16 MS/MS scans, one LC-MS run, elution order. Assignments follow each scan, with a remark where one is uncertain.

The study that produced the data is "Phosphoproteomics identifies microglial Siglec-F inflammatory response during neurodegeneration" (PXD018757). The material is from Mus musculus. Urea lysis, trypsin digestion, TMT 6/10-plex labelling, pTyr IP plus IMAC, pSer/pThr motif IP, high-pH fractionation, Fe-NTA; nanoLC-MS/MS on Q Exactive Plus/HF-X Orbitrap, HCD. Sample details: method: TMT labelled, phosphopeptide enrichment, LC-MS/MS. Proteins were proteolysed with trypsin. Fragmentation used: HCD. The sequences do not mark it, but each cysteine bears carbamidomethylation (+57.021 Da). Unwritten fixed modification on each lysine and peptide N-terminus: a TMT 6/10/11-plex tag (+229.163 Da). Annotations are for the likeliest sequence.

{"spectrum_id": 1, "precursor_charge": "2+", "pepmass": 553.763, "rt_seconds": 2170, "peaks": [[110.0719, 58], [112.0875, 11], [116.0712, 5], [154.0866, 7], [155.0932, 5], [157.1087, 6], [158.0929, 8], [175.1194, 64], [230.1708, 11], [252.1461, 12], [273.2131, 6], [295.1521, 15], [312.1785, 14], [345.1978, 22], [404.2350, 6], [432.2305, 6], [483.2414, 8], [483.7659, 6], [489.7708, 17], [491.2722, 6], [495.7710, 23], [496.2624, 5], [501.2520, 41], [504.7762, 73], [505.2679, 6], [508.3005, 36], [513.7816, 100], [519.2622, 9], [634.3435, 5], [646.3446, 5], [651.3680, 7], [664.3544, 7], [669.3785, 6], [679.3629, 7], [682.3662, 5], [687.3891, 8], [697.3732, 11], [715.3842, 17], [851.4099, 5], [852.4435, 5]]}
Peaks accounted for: y1 (175.1194), y2 (312.1785), y4 (508.3005), b1 (345.1978), b2 (432.2305), y1-H2O (157.1087), y1-NH3 (158.0929), y2-NH3 (295.1521), y4-NH3 (491.2722), y6-H3PO4 (664.3544), b3-H3PO4 (501.2520), b5-H3PO4 (697.3732), a2 (404.2350), precursor-H3PO4^2 (504.7762), immonium H (110.0719), immonium R-NH3 (112.0875), whole tag (230.1708)
Match: DSS(+79.97)PVHR (98%)
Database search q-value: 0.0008 | Organism: Mus musculus

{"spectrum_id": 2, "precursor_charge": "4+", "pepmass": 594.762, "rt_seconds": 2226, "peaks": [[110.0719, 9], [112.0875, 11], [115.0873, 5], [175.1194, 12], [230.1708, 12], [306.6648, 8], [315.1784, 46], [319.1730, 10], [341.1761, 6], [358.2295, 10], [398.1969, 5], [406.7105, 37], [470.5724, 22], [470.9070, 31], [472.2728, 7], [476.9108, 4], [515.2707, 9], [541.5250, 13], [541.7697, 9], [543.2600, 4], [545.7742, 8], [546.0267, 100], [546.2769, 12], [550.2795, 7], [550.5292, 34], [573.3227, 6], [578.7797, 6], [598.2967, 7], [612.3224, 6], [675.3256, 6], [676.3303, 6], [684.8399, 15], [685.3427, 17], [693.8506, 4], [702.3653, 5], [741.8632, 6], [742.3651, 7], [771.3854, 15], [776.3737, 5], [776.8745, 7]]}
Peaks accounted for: y1 (175.1194), y3 (319.1730), y6^2 (315.1784), b1 (358.2295), b2 (472.2728), b3 (573.3227), b4 (702.3653), y5-NH3 (515.2707), y6-NH3 (612.3224), y6-NH3^2 (306.6648), y8-H3PO4^2 (406.7105), y11-H3PO4^2 (543.2600), y12-H3PO4^2 (578.7797), b4-NH3 (685.3427), b5-H3PO4 (771.3854), b11-H3PO4^2 (684.8399), b12-H3PO4^2 (741.8632), internal-PRASAD (598.2967), immonium R-NH3 (112.0875), whole tag (230.1708), b12-H3PO4^2+i (742.3651)
Match: QNTES(+79.97)PRASADNS(+79.97)PGRGSR (98%)
Organism: Mus musculus

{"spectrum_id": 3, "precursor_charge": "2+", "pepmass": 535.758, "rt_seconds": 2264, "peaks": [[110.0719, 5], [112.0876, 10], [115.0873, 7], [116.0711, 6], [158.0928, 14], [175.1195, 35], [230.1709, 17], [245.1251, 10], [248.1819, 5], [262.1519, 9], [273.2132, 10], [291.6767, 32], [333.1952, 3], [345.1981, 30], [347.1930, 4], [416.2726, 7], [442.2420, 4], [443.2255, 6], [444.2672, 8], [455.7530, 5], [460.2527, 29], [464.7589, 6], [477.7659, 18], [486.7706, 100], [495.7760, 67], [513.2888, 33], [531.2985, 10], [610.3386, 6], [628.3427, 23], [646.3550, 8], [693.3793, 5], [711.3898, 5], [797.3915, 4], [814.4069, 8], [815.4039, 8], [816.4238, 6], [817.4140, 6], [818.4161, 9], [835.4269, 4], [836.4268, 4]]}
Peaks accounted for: y1 (175.1195), y2 (262.1519), y4 (460.2527), b1 (345.1981), b2 (444.2672), y1-NH3 (158.0928), y2-NH3 (245.1251), y4-H2O (442.2420), y4-NH3 (443.2255), y6-H3PO4 (628.3427), b3-H3PO4 (513.2888), b4-H3PO4 (610.3386), b5-H3PO4 (711.3898), a2 (416.2726), precursor-H3PO4^2 (486.7706), immonium R-NH3 (112.0876), whole tag (230.1709)
Match: DVS(+79.97)PTSR (99%)
Organism: Mus musculus

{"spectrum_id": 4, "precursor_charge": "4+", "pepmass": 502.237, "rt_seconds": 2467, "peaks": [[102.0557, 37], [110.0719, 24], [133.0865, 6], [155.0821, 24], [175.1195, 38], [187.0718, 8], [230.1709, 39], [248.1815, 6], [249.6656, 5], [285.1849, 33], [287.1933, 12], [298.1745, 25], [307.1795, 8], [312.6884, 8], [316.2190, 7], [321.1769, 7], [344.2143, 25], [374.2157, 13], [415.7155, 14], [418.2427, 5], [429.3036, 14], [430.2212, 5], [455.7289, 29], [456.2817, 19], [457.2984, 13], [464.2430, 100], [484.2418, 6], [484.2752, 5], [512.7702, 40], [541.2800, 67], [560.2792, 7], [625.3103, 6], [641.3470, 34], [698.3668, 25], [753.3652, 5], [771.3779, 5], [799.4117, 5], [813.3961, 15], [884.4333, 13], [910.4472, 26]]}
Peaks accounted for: y1 (175.1195), y3 (374.2157), y5 (560.2792), y8^2 (415.7155), y9^2 (464.2430), y10^2 (512.7702), y11^2 (541.2800), b1 (287.1933), b2 (344.2143), b3 (457.2984), y8-NH3 (813.3961), y9-NH3 (910.4472), y9-NH3^2 (455.7289), y13-H2O^2 (625.3103), b5-H3PO4 (641.3470), b6-H3PO4 (698.3668), b8-H3PO4 (884.4333), a2 (316.2190), a3 (429.3036), internal-GP (155.0821), internal-GE (187.0718), immonium E (102.0557), whole tag (230.1709)
Match: GGLS(+79.97)DGEGPPGGRGEAQR (99%)
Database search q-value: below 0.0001 | Organism: Mus musculus

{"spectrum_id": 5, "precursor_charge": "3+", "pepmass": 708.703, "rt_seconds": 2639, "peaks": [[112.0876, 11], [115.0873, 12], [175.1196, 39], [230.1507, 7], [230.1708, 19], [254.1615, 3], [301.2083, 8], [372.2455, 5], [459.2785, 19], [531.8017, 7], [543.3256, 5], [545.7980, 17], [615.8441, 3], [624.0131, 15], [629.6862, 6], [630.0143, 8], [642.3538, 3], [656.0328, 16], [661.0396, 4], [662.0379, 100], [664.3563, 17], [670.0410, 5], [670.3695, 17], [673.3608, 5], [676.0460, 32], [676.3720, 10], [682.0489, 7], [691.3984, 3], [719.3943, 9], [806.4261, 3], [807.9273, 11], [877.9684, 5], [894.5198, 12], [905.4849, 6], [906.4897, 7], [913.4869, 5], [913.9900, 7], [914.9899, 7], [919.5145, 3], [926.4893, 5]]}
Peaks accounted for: y1 (175.1196), b1 (301.2083), b2 (372.2455), b3 (459.2785), b5 (719.3943), b6 (806.4261), b8^2 (545.7980), b11-H3PO4^2 (664.3563), a5 (691.3984), precursor-H3PO4^3 (676.0460), immonium R-NH3 (112.0876), whole tag (230.1708)
Match: AASPYSQRPAS(+79.97)PTAVRR (75%) or AASPYSQRPASPT(+79.97)AVRR (25%)
Organism: Mus musculus

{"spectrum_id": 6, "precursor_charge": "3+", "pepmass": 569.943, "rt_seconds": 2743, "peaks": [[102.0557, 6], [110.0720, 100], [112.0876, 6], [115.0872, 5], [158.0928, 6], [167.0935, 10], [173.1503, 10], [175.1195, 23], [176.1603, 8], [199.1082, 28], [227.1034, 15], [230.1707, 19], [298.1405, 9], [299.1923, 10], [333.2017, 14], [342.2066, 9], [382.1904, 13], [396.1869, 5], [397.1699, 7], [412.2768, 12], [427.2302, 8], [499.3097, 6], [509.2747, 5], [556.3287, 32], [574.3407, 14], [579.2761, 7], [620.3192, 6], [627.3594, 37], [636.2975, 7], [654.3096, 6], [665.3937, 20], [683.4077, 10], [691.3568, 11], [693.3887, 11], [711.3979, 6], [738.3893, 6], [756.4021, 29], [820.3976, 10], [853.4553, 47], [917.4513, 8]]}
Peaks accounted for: y1 (175.1195), y5 (620.3192), y6 (691.3568), y7 (820.3976), y8 (917.4513), b1 (397.1699), b4 (654.3096), b5^2 (396.1869), y1-NH3 (158.0928), y6-CH4SO (627.3594), y7-CH4SO (756.4021), y8-CH4SO (853.4553), b2-H3PO4 (412.2768), b3-H3PO4 (499.3097), b3-H2O (579.2761), b4-H3PO4 (556.3287), b4-H2O (636.2975), b5-H3PO4 (693.3887), internal-PE-CO (199.1082), internal-PE (227.1034), internal-PEA (298.1405), immonium E (102.0557), immonium H (110.0720), immonium R-NH3 (112.0876), whole tag (230.1707)
Match: S(+79.97)LSGHPEAAQM(+15.99)VR (99%)
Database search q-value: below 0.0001 | Organism: Mus musculus

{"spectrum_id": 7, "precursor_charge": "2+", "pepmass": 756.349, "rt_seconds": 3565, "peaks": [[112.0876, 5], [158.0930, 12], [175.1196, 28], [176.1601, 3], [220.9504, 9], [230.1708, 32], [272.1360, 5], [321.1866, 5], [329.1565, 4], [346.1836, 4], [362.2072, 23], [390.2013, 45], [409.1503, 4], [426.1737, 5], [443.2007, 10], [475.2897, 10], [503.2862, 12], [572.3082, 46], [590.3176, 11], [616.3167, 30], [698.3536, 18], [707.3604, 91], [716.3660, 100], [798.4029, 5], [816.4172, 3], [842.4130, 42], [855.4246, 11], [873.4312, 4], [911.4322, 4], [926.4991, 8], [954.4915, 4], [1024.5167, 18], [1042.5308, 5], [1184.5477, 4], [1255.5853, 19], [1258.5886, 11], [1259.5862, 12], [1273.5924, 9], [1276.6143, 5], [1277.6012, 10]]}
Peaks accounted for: y1 (175.1196), y3 (346.1836), y6 (616.3167), y8 (842.4130), b1 (390.2013), b2 (503.2862), y1-NH3 (158.0930), y2-NH3 (272.1360), y3-NH3 (329.1565), y4-NH3 (443.2007), y9-H3PO4 (911.4322), y10-H3PO4 (1024.5167), b3-H3PO4 (572.3082), b5-H3PO4 (798.4029), b6-H3PO4 (855.4246), b7-H3PO4 (954.4915), a1 (362.2072), a2 (475.2897), precursor-H3PO4^2 (707.3604), immonium R-NH3 (112.0876), whole tag (230.1708)
Match: CLS(+79.97)PEGVNGNR (99%)
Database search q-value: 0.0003 | Organism: Mus musculus

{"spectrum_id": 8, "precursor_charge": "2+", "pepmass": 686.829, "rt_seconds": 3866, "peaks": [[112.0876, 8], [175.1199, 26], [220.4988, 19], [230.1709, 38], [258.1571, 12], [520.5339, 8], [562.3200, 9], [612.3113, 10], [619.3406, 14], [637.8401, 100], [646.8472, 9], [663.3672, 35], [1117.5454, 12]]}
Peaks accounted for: y1 (175.1199), b3 (562.3200), b4 (663.3672), y2-H3PO4 (258.1571), y5-H3PO4 (612.3113), precursor-H3PO4^2 (637.8401), immonium R-NH3 (112.0876), whole tag (230.1709)
Match: ANFTPQET(+79.97)R (99%)
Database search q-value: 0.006 | Organism: Mus musculus

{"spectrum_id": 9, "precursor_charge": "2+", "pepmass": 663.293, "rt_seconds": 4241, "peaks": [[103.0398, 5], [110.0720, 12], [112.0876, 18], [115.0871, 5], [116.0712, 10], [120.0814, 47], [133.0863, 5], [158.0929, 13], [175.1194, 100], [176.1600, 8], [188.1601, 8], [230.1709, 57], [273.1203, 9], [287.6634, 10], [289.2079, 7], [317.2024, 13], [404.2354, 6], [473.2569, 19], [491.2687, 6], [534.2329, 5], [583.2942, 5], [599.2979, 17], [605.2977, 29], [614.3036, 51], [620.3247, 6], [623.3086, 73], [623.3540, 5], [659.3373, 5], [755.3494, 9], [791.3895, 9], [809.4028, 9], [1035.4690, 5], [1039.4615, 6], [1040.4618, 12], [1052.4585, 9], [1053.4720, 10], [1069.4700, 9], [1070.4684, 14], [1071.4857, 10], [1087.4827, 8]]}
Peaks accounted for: y1 (175.1194), y6 (755.3494), b1 (317.2024), b2 (404.2354), y1-NH3 (158.0929), y2-NH3 (273.1203), y4-NH3 (534.2329), b3-H3PO4 (473.2569), b4-H3PO4 (620.3247), b6-H3PO4 (791.3895), b8-H3PO4 (1053.4720), a1 (289.2079), precursor-H3PO4^2 (614.3036), immonium R-NH3 (112.0876), immonium F (120.0814), whole tag (230.1709)
Match: SSS(+79.97)FGNFDR (95%)
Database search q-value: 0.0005

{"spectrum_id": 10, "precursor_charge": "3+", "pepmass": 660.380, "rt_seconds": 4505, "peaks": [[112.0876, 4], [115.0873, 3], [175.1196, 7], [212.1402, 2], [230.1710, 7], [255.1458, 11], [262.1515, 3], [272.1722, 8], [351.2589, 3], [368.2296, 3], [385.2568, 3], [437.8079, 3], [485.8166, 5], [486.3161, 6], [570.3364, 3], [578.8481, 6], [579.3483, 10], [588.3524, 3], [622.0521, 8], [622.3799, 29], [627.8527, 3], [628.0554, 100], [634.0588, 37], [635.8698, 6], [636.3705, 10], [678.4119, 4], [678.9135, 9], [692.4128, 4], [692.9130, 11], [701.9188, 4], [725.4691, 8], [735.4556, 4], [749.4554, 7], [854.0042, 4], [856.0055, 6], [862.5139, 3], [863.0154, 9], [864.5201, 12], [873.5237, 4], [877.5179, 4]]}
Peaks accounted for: y1 (175.1196), y2 (272.1722), y3 (385.2568), y6 (725.4691), y2-NH3 (255.1458), y3-NH3 (368.2296), b5-H3PO4^2 (485.8166), b7-H3PO4^2 (578.8481), b8-H3PO4^2 (635.8698), b9-H3PO4^2 (692.4128), b12-H3PO4^2 (854.0042), immonium R-NH3 (112.0876), whole tag (230.1710), b5-H3PO4^2+i (486.3161)
Match: KRSAS(+79.97)ADNLILPR (60%) or KRS(+79.97)ASADNLILPR (35%)
Organism: Mus musculus

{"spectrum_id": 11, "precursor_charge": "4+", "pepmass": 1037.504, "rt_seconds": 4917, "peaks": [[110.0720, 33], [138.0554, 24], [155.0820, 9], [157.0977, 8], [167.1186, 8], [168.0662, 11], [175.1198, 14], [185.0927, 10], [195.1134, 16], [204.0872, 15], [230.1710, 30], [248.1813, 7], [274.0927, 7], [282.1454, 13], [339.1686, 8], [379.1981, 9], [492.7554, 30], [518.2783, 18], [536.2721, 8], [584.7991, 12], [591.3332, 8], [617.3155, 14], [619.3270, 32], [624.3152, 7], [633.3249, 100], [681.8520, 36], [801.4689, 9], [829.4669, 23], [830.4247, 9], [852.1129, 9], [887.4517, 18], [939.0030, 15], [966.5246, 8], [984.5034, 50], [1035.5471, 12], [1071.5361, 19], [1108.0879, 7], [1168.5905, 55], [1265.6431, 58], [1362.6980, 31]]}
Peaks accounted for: y1 (175.1198), y6 (617.3155), y9 (830.4247), y10 (887.4517), y11 (984.5034), y11^2 (492.7554), y12 (1071.5361), y12^2 (536.2721), y13 (1168.5905), y13^2 (584.7991), y14 (1265.6431), y14^2 (633.3249), y15 (1362.6980), y15^2 (681.8520), b4 (518.2783), b5 (619.3270), b7 (829.4669), b8 (966.5246), y14-H2O^2 (624.3152), b9-H3PO4 (1035.5471), a5 (591.3332), a7 (801.4689), internal-PG (155.0820), internal-GV (157.0977), internal-PP-CO (167.1186), internal-PS (185.0927), internal-PP (195.1134), internal-PPS (282.1454), internal-PSPG (339.1686), internal-PPPS (379.1981), immonium H (110.0720), whole tag (230.1710)
Match: SSGGTPLHS(+79.97)PLHTPRAS(+79.97)PTGTPGTTPPPSPGGGVGGAAWR (25%) or SSGGTPLHS(+79.97)PLHTPRASPTGT(+79.97)PGTTPPPSPGGGVGGAAWR (15%) or SSGGTPLHS(+79.97)PLHT(+79.97)PRASPTGTPGTTPPPSPGGGVGGAAWR (15%) or SSGGTPLHS(+79.97)PLHTPRASPTGTPGTT(+79.97)PPPSPGGGVGGAAWR (5%)

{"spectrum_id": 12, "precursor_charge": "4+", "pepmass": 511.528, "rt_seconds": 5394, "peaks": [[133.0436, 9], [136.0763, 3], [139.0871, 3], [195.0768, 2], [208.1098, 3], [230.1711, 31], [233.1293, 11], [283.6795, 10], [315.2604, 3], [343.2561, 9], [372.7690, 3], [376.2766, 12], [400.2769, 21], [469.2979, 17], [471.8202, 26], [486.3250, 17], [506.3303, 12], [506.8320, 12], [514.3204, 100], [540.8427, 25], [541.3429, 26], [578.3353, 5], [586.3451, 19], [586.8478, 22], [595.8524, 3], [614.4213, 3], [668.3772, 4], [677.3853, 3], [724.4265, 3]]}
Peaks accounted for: y1 (376.2766), y4^2 (372.7690), y6^2 (471.8202), b1 (343.2561), b2 (400.2769), b3 (514.3204), y3-NH3 (614.4213), y7-H3PO4^2 (506.3303), y8-H3PO4^2 (586.3451), a1 (315.2604), a3 (486.3250), immonium C(cam) (133.0436), immonium Y (136.0763), whole tag (230.1711), y7-H3PO4^2+i (506.8320), y8-H3PO4^2+i (586.8478)
Match: LGNPYCS(+79.97)PTLVRK (98%)
Organism: Mus musculus

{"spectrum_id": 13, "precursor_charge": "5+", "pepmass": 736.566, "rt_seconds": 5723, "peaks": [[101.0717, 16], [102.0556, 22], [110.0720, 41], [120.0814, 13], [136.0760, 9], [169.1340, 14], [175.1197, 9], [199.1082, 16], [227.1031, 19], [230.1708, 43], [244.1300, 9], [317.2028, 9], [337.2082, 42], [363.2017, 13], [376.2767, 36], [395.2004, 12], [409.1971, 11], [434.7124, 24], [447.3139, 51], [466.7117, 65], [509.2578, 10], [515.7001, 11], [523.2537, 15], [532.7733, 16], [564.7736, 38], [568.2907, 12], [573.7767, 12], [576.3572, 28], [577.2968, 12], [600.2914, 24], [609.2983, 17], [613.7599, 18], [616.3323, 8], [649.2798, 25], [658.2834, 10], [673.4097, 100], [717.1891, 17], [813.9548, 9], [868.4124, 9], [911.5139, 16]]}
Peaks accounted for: y1 (376.2767), y2 (447.3139), y3 (576.3572), y4 (673.4097), y4^2 (337.2082), y14^2 (911.5139), b1 (317.2028), b6^2 (515.7001), b9^2 (658.2834), b5-H3PO4^2 (409.1971), b6-H3PO4^2 (466.7117), b7-H3PO4^2 (523.2537), b8-H3PO4^2 (573.7767), b8-H2O^2 (613.7599), b9-H3PO4^2 (609.2983), b9-H2O^2 (649.2798), internal-EP-CO (199.1082), internal-EP (227.1031), immonium Q (101.0717), immonium E (102.0556), immonium H (110.0720), immonium F (120.0814), immonium Y (136.0760), whole tag (230.1708)
Match: SFS(+79.97)M(+15.99)HDLTAIQGDEPVGHRPYQTLPEAK (85%)
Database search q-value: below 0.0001 | Organism: Mus musculus

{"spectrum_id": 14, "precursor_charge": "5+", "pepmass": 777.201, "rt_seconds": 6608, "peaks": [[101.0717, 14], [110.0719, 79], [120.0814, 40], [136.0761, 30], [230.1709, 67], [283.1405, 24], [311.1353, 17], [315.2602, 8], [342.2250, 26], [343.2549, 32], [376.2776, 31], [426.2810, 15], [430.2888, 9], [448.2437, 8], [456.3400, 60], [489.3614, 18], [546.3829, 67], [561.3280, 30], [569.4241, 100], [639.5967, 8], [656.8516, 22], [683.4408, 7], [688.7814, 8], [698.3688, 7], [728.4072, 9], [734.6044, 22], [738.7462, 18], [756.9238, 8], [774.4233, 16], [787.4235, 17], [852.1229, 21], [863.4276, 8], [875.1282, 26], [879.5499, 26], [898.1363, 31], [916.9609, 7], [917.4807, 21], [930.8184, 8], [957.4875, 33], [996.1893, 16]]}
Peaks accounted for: y1 (376.2776), y2 (489.3614), y3 (546.3829), y4 (683.4408), y4^2 (342.2250), y12^2 (756.9238), y19^3 (852.1229), b1 (343.2549), b2 (456.3400), b3 (569.4241), b7-H3PO4 (879.5499), a1 (315.2602), immonium H (110.0719), whole tag (230.1709)
Match: LLLPGSS(+79.97)PSS(+79.97)PEDEVKDREGEVTASHGLK (45%) or LLLPGS(+79.97)SPSS(+79.97)PEDEVKDREGEVTASHGLK (15%) or LLLPGSS(+79.97)PS(+79.97)SPEDEVKDREGEVTASHGLK (10%)

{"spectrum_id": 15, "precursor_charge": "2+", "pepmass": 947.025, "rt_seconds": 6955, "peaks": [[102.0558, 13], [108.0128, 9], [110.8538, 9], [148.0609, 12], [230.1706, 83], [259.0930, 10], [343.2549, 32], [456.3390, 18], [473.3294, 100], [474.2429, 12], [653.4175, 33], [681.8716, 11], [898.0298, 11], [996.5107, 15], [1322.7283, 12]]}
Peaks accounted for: y2 (473.3294), b1 (343.2549), b2 (456.3390), b4-H3PO4 (653.4175), b10-H3PO4 (1322.7283), precursor-H3PO4^2 (898.0298), whole tag (230.1706)
Match: LLQS(+79.97)PCVDVVPK (90%)
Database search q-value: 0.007 | Organism: Mus musculus

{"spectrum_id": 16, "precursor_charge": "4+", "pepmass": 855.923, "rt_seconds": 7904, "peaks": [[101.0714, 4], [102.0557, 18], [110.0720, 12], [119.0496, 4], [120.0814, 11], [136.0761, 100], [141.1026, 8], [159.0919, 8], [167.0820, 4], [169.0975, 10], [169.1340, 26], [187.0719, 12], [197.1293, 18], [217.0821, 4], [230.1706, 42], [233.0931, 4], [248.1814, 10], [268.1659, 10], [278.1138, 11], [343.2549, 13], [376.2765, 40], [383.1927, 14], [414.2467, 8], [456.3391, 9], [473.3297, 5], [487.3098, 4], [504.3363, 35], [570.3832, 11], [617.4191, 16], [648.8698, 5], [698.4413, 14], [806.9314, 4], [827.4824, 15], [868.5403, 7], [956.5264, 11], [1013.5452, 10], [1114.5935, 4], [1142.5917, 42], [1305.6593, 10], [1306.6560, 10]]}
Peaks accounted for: y1 (376.2765), y2 (504.3363), y3 (617.4191), b1 (343.2549), b2 (456.3391), b3 (570.3832), b4 (698.4413), b5 (827.4824), b6 (956.5264), b7 (1013.5452), b8 (1142.5917), b9 (1305.6593), y2-NH3 (487.3098), a8 (1114.5935), internal-VP-CO (169.1340), internal-EG (187.0719), internal-VP (197.1293), internal-PVA (268.1659), internal-YN (278.1138), internal-PVAD (383.1927), immonium Q (101.0714), immonium E (102.0557), immonium Y (136.0761), whole tag (230.1706), b9+i (1306.6560)
Match: LLNQEEGEYYNVPVADADNCS(+79.97)LLQK (70%) or LLNQEEGEYY(+79.97)NVPVADADNCSLLQK (30%)
Organism: Mus musculus